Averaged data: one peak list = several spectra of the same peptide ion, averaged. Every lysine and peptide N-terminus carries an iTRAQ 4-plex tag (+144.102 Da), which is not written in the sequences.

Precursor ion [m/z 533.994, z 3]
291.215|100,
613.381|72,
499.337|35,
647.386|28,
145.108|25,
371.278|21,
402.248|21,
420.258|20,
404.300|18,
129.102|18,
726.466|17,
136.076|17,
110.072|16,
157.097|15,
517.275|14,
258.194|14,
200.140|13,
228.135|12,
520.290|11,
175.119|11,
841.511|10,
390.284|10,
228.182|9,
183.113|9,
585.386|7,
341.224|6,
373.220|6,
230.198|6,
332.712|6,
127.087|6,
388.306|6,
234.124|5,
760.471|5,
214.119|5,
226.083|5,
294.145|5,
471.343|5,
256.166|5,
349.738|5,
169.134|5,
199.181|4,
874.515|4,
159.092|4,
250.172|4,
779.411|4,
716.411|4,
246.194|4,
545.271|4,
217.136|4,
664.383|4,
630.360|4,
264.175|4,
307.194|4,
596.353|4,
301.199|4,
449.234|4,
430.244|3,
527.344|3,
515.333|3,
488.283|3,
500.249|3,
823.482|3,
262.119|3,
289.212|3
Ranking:
1) LLQNINILNEK	99%
Modified residues: only the fixed ones
Chemical formula: C66[13C]6H126N18[15N]2O20
Backbone bonds with an ion: 9 of 10
Stretches of unproven order: L8-N9
What each peak is: 291.215 = y1, 420.258 = y2, 647.386 = y4, 760.471 = y5, 874.515 = y6, 258.194 = b1, 371.278 = b2, 499.337 = b3, 613.381 = b4, 726.466 = b5, 402.248 = y2-H2O, 517.275 = y3-NH3, 630.360 = y4-NH3, 596.353 = b4-NH3, 823.482 = b6-NH3, 230.198 = a1, 471.343 = a3, 585.386 = a4, 200.140 = NI-CO internal, 228.135 = NI internal, 341.224 = INI internal, 145.108 = cleaved tag

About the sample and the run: In terms of species, the sample is from Plasmodium falciparum. Tandem mass spectra were obtained by HCD.